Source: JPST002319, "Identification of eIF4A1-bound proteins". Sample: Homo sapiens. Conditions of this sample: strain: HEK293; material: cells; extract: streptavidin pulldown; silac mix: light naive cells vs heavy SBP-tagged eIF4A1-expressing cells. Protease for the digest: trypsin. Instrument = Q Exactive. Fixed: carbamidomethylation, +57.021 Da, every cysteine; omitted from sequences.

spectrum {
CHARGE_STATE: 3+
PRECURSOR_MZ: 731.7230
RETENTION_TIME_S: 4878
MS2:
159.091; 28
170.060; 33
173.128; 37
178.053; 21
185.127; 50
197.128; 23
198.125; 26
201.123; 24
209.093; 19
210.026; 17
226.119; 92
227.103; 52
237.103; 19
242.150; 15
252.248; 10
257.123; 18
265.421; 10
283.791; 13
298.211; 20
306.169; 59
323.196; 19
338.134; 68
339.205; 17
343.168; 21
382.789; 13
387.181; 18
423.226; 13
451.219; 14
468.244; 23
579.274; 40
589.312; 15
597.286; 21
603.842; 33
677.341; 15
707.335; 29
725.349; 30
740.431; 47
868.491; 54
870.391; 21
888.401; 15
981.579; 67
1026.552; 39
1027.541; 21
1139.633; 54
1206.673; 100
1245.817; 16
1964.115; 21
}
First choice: EPELQQYVPQLQNNTILR[Label:13C(6)15N(4)]
Estimated probability: 99%
Lower-ranked matches: none found
Modifications: a heavy SILAC label on R18; Calculated mass: 2192.1465 Da; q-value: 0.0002; Source protein: Eukaryotic translation initiation factor 3 subunit A (EIF3A, Q14152); Organism: Homo sapiens; Neutral mass: 2192.147 Da; Residues the ladder does not order: E1-P2, E3-Q5, P9-Q10, N13-I16
What each peak is: 185.127 (y1+), 197.128 (int(VP)), 198.125 (int(PQ-CO)), 209.093 (b2-H2O+), 226.119 (int(PQ)), 227.103 (b2+), 242.150 (int(LQ)), 257.123 (int(QQ)), 298.211 (y2+), 338.134 (b3-H2O+), 339.205 (int(PQL)), 451.219 (b4-H2O+), 468.244 (int(PELQ)), 579.274 (b5-H2O+), 597.286 (b5+), 603.842 (y10++), 707.335 (b6-H2O+), 725.349 (b6+), 740.431 (y6+), 868.491 (y7+), 870.391 (b7-H2O+), 888.401 (b7+), 981.579 (y8+), 1206.673 (y10+)